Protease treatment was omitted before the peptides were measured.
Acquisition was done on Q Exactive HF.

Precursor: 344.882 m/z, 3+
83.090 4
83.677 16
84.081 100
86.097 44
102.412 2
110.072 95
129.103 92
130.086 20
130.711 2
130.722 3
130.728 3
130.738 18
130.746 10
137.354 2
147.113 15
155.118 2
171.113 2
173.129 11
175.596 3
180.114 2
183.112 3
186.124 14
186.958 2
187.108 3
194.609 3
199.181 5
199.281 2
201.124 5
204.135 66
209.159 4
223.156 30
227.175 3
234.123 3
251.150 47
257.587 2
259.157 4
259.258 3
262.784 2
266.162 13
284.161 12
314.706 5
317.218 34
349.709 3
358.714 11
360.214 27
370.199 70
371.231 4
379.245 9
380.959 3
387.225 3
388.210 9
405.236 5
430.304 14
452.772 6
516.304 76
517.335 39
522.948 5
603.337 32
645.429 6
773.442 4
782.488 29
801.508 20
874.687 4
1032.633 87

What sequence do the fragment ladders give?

The precursor is at m/z 344.882, its charge is 3+, and its neutral mass is 1031.624 Da.

The y series is read from the C-terminus and starts from water plus a proton (19.018):
y1 147.113: +128.095 = K
y2 204.135: +57.022 = G
y3 317.218: +113.083 = L/I
y4 430.304: +113.086 = L/I
y5 517.335: +87.031 = S
y6 645.429: +128.094 = K
y7 782.488: +137.059 = H
Taking the last y ion from MH+ leaves 250.14 = a gap that could be H + L/I

b-ion ladder, read starting at the N-terminus, from a single proton (1.007):
b2 251.150: +250.143 = a gap that could be H + L/I
b3 388.210: +137.060 = H
b4 516.304: +128.094 = K
b5 603.337: +87.033 = S

So far the sequence reads {250.143}HKSLLGK, with masses in place of the unread parts. Any L could be I.

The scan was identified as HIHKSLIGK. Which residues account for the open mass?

HI accounts for the 250.143 gap (calc. 250.143).
Peptide mass: 1031.624 Da (calculated).

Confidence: 0.99
Annotation:
m/z 84.081: immonium K-NH3
m/z 86.097: immonium L/I
m/z 110.072: immonium H
m/z 129.103: y1-H2O
m/z 130.086: y1-NH3
m/z 147.113: y1
m/z 171.113: int(IG)
m/z 173.129: int(SL-CO)
m/z 183.112: int(SL-H2O)
m/z 186.124: y2-H2O
m/z 187.108: y2-NH3
m/z 194.609: b3^2+
m/z 199.181: int(LI-CO)
m/z 201.124: int(SL)
m/z 204.135: y2
m/z 223.156: a2
m/z 227.175: int(LI)
m/z 251.150: b2
m/z 266.162: int(HK)
m/z 314.706: y6-NH3^2+
m/z 317.218: y3
m/z 349.709: b6-H2O^2+
m/z 358.714: b6^2+
m/z 360.214: a3
m/z 370.199: b3-H2O
m/z 371.231: int(SLIG)
m/z 379.245: int(IHK)
m/z 388.210: b3
m/z 430.304: y4
m/z 516.304: b4
m/z 517.335: y5
m/z 603.337: b5
m/z 645.429: y6
m/z 782.488: y7
m/z 1032.633: parent